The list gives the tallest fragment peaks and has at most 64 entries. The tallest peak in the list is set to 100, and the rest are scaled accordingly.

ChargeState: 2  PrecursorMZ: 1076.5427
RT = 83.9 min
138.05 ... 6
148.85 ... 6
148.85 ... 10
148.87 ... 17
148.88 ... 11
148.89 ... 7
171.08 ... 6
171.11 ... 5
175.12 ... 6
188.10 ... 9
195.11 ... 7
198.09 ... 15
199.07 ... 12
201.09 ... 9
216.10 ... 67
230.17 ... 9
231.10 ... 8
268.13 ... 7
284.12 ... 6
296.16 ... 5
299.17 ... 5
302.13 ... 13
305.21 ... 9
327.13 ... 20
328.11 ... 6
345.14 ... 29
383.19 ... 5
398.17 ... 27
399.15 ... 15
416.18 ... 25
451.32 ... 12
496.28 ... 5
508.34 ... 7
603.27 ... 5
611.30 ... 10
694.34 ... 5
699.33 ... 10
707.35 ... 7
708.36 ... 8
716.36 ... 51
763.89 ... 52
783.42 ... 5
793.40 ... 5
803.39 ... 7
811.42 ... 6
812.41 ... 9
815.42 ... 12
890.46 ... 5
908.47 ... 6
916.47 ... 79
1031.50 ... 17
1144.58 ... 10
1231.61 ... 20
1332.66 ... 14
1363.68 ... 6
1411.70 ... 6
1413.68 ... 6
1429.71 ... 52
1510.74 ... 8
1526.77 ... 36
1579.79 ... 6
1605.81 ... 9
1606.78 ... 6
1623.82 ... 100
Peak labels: [(1623.82, "y15"), (916.47, "y8"), (216.10, "b2"), (763.89, "y14++"), (1429.71, "y13"), (716.36, "y6"), (1526.77, "y14"), (345.14, "b3"), (398.17, "b4-H2O"), (416.18, "b4"), (327.13, "b3-H2O"), (1231.61, "y11"), (1031.50, "y9"), (399.15, "b4-NH3"), (198.09, "b2-H2O"), (1332.66, "y12"), (302.13, "int(TEA)"), (199.07, "b2-NH3"), (815.42, "y7"), (611.30, "int(PPTSLD)"), (699.33, "y6-NH3"), (1144.58, "y10"), (188.10, "a2"), (812.41, "y15++"), (201.09, "int(EA)"), (1605.81, "y15-H2O"), (231.10, "int(TE)"), (195.11, "int(PP)"), (803.39, "b8-NH3"), (284.12, "int(TEA-H2O)"), (328.11, "b3-NH3"), (1606.78, "y15-NH3"), (1411.70, "y13-H2O"), (383.19, "int(PPTS)"), (496.28, "int(PPTSL)"), (296.16, "int(PPT)")]
Ranked matches:
  NTEALPPPTSLDTVPSRDEL (0.99)
Mods: none
Molecular formula: C92H150N24O35
Theoretical neutral mass: 2151.0695 Da
Explained intensity: 79%
Protein match: Procollagen galactosyltransferase 2 (Colgalt2, Q6NVG7)
Residues: 606-625
Organism: Mus musculus
Neutral mass: 2151.071 Da
Stretches of unproven order: N1-T2, P15-L20

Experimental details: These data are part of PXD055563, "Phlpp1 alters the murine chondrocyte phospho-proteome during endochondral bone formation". Sample from Mus musculus. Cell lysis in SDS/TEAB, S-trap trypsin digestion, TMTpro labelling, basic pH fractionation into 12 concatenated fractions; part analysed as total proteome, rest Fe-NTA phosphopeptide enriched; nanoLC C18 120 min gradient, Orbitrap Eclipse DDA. The sample: material: chondrocytes; extract: total protein (unenriched); fraction: 03. The peptides come from proteins digested with trypsin.